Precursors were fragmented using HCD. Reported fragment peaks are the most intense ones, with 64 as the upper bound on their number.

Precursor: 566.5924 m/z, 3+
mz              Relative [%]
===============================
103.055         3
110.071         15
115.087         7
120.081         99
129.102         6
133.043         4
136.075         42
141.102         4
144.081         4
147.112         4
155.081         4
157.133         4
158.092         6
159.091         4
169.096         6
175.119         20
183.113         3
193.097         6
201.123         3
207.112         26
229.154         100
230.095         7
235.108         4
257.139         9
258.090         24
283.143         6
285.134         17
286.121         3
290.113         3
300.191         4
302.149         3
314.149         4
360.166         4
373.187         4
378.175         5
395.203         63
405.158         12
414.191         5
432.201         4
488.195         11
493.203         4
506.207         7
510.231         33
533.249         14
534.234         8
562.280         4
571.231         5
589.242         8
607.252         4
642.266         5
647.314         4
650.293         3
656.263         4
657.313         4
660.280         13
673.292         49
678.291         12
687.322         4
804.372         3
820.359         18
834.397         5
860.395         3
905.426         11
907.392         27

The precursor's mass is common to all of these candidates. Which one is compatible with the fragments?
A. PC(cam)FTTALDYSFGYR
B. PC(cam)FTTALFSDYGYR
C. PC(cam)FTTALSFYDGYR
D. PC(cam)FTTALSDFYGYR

C, namely PC(cam)FTTALSFYDGYR. Matches among the b and y ions: 9 for A, 10 for B, 12 for C and 10 for D.

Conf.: 0.99
Peak assignments: imm. F 120.081; imm. C(cam) 133.043; imm. Y 136.075; y1-NH3 158.092; y1 175.119; internal LS-H2O 183.113; internal LS 201.123; internal SF-CO 207.112; a2 230.095; internal SF 235.108; b2 258.090; y3-NH3 378.175; y3 395.203; b3 405.158; b4-H2O 488.195; y4-NH3 493.203; b4 506.207; y4 510.231; b5-H2O 589.242; b5 607.252; y11²⁺ 647.314; a6 650.293; y5-NH3 656.263; b6-H2O 660.280; y5 673.292; b6 678.291; y6 820.359; b8-H2O 860.395; y7 907.392